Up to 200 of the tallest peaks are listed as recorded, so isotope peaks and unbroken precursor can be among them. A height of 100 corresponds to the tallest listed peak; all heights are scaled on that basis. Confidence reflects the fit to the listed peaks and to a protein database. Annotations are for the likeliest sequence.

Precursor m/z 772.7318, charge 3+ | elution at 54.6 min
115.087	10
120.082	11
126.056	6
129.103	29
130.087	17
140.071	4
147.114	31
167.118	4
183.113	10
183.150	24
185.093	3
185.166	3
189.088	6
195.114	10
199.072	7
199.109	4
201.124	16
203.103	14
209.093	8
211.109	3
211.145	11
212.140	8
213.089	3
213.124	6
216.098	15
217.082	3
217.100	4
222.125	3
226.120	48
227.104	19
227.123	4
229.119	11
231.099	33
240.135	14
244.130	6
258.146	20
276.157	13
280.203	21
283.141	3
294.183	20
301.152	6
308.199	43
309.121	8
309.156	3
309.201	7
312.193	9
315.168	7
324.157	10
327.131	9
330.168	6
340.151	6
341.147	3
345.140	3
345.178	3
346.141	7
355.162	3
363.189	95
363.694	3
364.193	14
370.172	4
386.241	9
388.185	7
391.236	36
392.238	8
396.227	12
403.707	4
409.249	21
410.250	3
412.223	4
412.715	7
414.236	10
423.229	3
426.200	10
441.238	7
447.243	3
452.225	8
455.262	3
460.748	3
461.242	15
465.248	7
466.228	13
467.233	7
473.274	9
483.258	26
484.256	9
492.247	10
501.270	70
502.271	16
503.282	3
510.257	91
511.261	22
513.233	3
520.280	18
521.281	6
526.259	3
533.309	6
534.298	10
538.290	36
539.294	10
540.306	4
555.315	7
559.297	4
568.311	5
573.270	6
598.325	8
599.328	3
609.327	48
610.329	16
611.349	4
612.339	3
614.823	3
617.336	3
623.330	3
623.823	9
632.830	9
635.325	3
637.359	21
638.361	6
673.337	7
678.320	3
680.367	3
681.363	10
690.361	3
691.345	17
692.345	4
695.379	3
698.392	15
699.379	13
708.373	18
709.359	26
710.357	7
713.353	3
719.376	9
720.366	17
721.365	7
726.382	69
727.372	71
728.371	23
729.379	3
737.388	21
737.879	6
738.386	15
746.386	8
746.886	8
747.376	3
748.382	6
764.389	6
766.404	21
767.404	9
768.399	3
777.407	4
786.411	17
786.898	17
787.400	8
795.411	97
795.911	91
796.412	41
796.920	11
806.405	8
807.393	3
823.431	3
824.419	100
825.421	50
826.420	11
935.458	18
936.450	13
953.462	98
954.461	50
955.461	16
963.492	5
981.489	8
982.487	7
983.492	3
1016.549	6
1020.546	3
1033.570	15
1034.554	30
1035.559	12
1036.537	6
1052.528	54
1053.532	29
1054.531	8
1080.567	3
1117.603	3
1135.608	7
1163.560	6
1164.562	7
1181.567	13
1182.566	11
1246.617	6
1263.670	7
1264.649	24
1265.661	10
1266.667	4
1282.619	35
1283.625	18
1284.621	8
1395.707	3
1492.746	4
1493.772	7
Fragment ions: 120.082 [Imm-F] | 129.103 [y1-H2O+] | 130.087 [y1-NH3+] | 147.114 [y1+] | 167.118 [int(PP-CO)] | 183.113 [int(SL-H2O)] | 183.150 [int(LP-CO)] | 189.088 [int(ES-CO)] | 195.114 [int(PP)] | 199.072 [int(ES-H2O)] | 201.124 [int(SL)] | 203.103 [int(TE-CO)] | 211.109 [int(EV-H2O)] | 211.145 [int(LP)] | 213.089 [int(TE-H2O)] | 216.098 [int(SQ)] | 217.082 [int(ES)] | 217.100 [int(SQ) isotope] | 226.120 [b2-H2O+] | 227.104 [b2-NH3+] | 227.123 [b2-H2O+ isotope] | 229.119 [int(EV)] | 231.099 [int(TE)] | 244.130 [b2+] | 258.146 [y2-H2O+] | 276.157 [y2+] | 283.141 [b3-H2O+] | 294.183 [int(PIT-H2O)] | 301.152 [b3+] | 308.199 [int(PPI)] | 309.201 [int(PPI) isotope] | 312.193 [int(PIT)] | 315.168 [int(SQV)] | 327.131 [int(ESQ-H2O)] | 330.168 [int(TEV)] | 345.140 [int(ESQ)] | 345.178 [y3-H2O+] | 363.189 [y3+] | 364.193 [y3+ isotope] | 370.172 [b4-H2O+] | 386.241 [int(KGSL)] | 388.185 [b4+] | 403.707 [b8-NH3++] | 409.249 [int(PPIT)] | 410.250 [int(PPIT) isotope] | 412.223 [b8++] | 412.715 [y7++] | 441.238 [int(PITE)] | 460.748 [b9++] | 473.274 [a5+] | 483.258 [b5-H2O+] | 492.247 [y4-H2O+] | 501.270 [b5+] | 502.271 [b5+ isotope] | 510.257 [y4+] | 511.261 [y4+ isotope] | 533.309 [int(PQPPI)] | 538.290 [int(PPITE)] | 539.294 [int(PPITE) isotope] | 540.306 [int(PITEV)] | 559.297 [b11-NH3++] | 598.325 [b6+] | 599.328 [b6+ isotope] | 609.327 [y5+] | 610.329 [y5+ isotope] | 623.330 [b12-H2O++] | 623.823 [b12-NH3++] | 637.359 [int(PPITEV)] | 638.361 [int(PPITEV) isotope] | 698.392 [a7+] | 708.373 [b7-H2O+] | 709.359 [b7-NH3+] | 710.357 [b7-NH3+ isotope] | 719.376 [y6-H2O+] | 720.366 [y6-NH3+] | 721.365 [y6-NH3+ isotope] | 726.382 [b7+] | 737.388 [y6+] | 737.879 [b14-NH3++] | 738.386 [b14-NH3++ isotope] | 746.386 [b14++] | 746.886 [b14++ isotope] | 766.404 [p-H2O+++] | 786.411 [y14-H2O++] | 786.898 [y14-NH3++] | 787.400 [y14-NH3++ isotope] | 795.411 [y14++] | 795.911 [y14++ isotope] | 796.412 [y14++ 2nd isotope] | 796.920 [y14++ 3rd isotope] | 806.405 [b8-NH3+] | 807.393 [y7-NH3+] | 823.431 [b8+] | 824.419 [y7+] | 825.421 [y7+ isotope] | 826.420 [y7+ 2nd isotope] | 935.458 [y8-H2O+] | 953.462 [y8+] | 954.461 [y8+ isotope] | 955.461 [y8+ 2nd isotope] | 1016.549 [b10-NH3+] | 1033.570 [b10+] | 1036.537 [y19++] | 1052.528 [y9+] | 1053.532 [y9+ isotope] | 1054.531 [y9+ 2nd isotope] | 1117.603 [b11-NH3+] | 1163.560 [y10-H2O+] | 1164.562 [y10-H2O+ isotope] | 1181.567 [y10+] | 1182.566 [y10+ isotope] | 1263.670 [b12+] | 1282.619 [y11+] | 1283.625 [y11+ isotope] | 1284.621 [y11+ 2nd isotope] | 1395.707 [y12+]
Best match: DKGSLPQPPITEVESQVFSEK via the M+1 peak
Match confidence: possible, 60%
Also possible: DKGSLPQ[Deamidated]PPITEVESQVFSEK - unlikely, 30%
Deamidation and a 13C precursor both add about 1 Da.
Protein: Zinc finger protein 232 (ZNF232, Q9UNY5) | Organism: Homo sapiens | Observed mass: 2315.174 Da (M+1 peak)

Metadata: Species of origin: Homo sapiens. Proteolysis was carried out with trypsin. The data were collected using HCD fragmentation.